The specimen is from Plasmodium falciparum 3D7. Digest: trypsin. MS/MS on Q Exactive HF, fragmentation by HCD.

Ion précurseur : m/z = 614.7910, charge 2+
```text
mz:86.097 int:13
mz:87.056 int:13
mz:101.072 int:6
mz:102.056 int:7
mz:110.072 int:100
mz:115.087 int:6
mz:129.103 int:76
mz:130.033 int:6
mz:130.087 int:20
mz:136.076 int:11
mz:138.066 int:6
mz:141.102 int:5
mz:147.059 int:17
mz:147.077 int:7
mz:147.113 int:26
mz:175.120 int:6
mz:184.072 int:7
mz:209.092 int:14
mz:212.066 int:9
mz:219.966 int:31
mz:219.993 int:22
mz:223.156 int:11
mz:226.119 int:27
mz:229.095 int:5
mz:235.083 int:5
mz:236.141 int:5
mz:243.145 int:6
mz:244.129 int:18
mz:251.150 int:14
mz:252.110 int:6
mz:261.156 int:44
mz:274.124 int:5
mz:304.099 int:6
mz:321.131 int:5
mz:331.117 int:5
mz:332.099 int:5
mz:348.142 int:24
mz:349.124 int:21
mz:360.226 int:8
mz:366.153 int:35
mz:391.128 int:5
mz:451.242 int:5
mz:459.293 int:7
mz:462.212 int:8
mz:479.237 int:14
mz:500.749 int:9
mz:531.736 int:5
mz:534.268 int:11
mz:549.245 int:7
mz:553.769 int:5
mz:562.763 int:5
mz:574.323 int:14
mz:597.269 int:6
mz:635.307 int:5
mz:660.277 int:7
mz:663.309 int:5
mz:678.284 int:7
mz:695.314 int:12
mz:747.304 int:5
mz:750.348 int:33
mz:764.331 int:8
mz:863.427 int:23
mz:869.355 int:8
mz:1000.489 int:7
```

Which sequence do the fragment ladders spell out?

The 2+ precursor ion, m/z 614.7910, has neutral mass 1227.567 Da.

Beginning at water plus a proton (19.018), read the y ions from the C-terminus:
y1 147.113: +128.095 = K
y2 261.156: +114.043 = N
y3 360.226: +99.070 = V
y? 534.268: +174.042 = a stretch of undetermined residues
y? 663.309: +129.041 = E
y? 750.348: +87.039 = S
y? 863.427: +113.079 = L/I
y? 1000.489: +137.062 = H
MH+ minus the last y ion: 228.09 = a mass that would fit M + P, or N + N

Starting from a proton (1.007), the b series reads from the N-terminus:
b2 229.095: +228.088 = a mass that would fit M + P, or N + N
b3 366.153: +137.058 = H
b4 479.237: +113.084 = L/I
b6 695.314: +216.077 = a mass that would fit D + T, or E + S
b? 869.355: +174.041 = a stretch of undetermined residues
Between the last b ion and the whole peptide (MH+ - H2O): 341.21 = a stretch of undetermined residues

The steps fix <228.088>HLSE<174.041>VNK, where a mass stands for residues that they leave open. L = Leu or Ile.

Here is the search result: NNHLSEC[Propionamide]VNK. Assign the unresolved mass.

Gap 228.088 -> NN (228.086)
Gap 174.041 -> C[Propionamide] (174.046)
Total: 1227.567 Da calculated, 1227.567 Da from the precursor.

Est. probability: 0.90
Marked peaks:
- y1, 147.113
- y2, 261.156
- y3, 360.226
- y4, 534.268
- y5, 663.309
- y6, 750.348
- y7, 863.427
- y8, 1000.489
- y8 2+, 500.749
- b2, 229.095
- b3, 366.153
- b4, 479.237
- b6, 695.314
- b7, 869.355
- y1-H2O, 129.103
- y1-NH3, 130.087
- y2-H2O, 243.145
- y2-NH3, 244.129
- b2-NH3, 212.066
- b3-H2O, 348.142
- b3-NH3, 349.124
- b4-NH3, 462.212
- b5-NH3, 549.245
- b6-NH3, 678.284
- a1, 87.056
- a4, 451.242
- int HL-CO, 223.156
- int HL, 251.150
- int NH, 252.110
- int C[Propionamide]V, 274.124
- int EC[Propionamide], 304.099
- int SEC[Propionamide], 391.128
- immonium L/I, 86.097
- immonium E, 102.056
- immonium H, 110.072